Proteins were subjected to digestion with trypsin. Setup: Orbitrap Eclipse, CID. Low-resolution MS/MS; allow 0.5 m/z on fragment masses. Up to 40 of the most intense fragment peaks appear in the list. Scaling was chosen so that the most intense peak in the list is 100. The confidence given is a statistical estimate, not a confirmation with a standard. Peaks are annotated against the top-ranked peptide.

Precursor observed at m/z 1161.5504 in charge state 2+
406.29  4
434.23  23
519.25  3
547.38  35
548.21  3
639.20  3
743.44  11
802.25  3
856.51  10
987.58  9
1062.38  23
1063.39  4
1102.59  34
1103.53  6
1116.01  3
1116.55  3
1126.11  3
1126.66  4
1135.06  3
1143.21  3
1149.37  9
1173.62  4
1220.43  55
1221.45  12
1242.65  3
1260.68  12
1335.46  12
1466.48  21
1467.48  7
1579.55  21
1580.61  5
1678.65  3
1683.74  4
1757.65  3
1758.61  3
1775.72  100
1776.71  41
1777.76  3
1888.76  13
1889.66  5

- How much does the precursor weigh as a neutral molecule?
  2321.086 Da [(m/z − 1.00728) × 2].

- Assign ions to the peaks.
  a1 (406.29); b1 (434.23); a2 (519.25); b2 (547.38); b2 iso1 (548.21); y5 (639.20); b4 (743.44); y6 (802.25); b5 (856.51); b6 (987.58); y8 (1062.38); y8 iso1 (1063.39); b7 (1102.59); b7 iso1 (1103.53); y9 (1149.37); b8 (1173.62); y10 (1220.43); y10 iso1 (1221.45); b9-H2O (1242.65); b9 (1260.68); y11 (1335.46); y12 (1466.48); y12 iso1 (1467.48); y13 (1579.55); y13 iso1 (1580.61); y14 (1678.65); b12 (1683.74); y15-H2O (1757.65); y15-NH3 (1758.61); y15 (1775.72); y15 iso1 (1776.71); y16 (1888.76); y16 iso1 (1889.66)

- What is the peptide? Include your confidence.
  [TMTpro]-EIPVIMDASPYYSC[Carbamidomethyl]C[Carbamidomethyl]GR
Assignment confidence: 99%

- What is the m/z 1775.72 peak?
  The signal at m/z 1775.72 is annotated y15: the last 15 residues (PVIMDASPYYSCCGR), charge 1+.

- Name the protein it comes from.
  Xaa-Pro dipeptidyl-peptidase C-terminal domain-containing protein (KY5_7108, A0A291QKT7), residues 100 to 116.

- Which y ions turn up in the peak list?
  y5, y6, y8, y9, y10, y11, y12, y13, y14, y15 and y16.

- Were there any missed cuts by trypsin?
  There are none.